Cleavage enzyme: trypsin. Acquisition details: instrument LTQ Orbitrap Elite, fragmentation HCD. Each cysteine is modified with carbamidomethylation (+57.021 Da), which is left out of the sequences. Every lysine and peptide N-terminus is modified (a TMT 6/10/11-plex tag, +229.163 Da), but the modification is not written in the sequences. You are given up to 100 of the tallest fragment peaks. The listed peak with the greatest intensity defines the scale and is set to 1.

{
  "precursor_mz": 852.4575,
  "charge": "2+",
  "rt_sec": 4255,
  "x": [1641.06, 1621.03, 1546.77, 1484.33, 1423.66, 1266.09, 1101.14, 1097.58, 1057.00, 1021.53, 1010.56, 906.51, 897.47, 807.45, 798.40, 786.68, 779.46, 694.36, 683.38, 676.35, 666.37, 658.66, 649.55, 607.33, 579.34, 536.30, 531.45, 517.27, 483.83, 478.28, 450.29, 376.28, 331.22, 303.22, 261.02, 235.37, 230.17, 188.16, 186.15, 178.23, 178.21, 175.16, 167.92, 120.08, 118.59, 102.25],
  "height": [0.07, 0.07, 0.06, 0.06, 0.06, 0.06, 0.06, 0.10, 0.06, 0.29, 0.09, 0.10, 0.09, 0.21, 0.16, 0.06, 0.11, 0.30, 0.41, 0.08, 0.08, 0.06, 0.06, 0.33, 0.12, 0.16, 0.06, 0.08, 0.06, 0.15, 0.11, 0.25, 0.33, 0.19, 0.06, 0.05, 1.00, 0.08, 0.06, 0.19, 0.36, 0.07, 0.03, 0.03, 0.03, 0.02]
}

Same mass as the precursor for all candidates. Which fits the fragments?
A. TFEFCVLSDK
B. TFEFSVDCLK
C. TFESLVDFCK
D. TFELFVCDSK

TFESLVDFCK, listed as C.

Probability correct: 0.99
Assigned peaks:
376.28  y1
536.30  y2
683.38  y3
798.40  y4
897.47  y5
1010.56  y6
1097.58  y7
331.22  b1
478.28  b2
607.33  b3
694.36  b4
807.45  b5
906.51  b6
1021.53  b7
676.35  b4-18
303.22  a1
450.29  a2
579.34  a3
666.37  a4
120.08  imm(F)
230.17  whole tag